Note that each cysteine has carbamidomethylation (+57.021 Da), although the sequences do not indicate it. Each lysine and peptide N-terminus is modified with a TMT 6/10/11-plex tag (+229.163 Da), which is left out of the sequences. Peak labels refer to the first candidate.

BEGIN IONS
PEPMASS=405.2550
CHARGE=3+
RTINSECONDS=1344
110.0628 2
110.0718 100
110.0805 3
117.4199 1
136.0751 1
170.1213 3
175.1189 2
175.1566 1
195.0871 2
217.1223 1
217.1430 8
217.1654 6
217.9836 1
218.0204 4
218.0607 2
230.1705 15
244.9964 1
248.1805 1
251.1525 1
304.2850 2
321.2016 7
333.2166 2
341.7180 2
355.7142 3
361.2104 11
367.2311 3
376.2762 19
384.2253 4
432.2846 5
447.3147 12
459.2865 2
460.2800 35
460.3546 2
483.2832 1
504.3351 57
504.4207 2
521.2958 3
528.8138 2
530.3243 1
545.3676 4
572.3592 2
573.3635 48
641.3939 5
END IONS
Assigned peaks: 376.2762 (y1 +K), 447.3147 (y2 +A), 504.3351 (y3 +G), 641.3939 (y4 +H), 321.2016 (y4^2), 361.2104 (b1 +M), 460.2800 (b2 +V), 573.3635 (b3 +L), 355.7142 (b4^2 +H), 384.2253 (b5^2 +G), 333.2166 (a1), 432.2846 (a2), 545.3676 (a3), 195.0871 (HG internal), 251.1525 (LH internal), 110.0718 (immonium H), 230.1705 (cleaved tag)
Candidates:
- MVLHGAK - 0.99
Modifications: only the fixed ones; Molecular formula: C49[13C]8H98N12[15N]2O12S; Calculated mass: 1212.7418 Da; Cleavages seen: 6 of 6; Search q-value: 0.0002; Order taken from the database: none

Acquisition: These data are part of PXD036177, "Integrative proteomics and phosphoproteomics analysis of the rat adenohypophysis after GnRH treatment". This sample is of Rattus norvegicus origin. The sample: material: adenohypophysis; multiplexed conditions: negative control and GnRH (gonadorelin) treated. The proteins were cleaved with trypsin. The peptide ions were fragmented by HCD; the mass spectrometer was Q Exactive HF.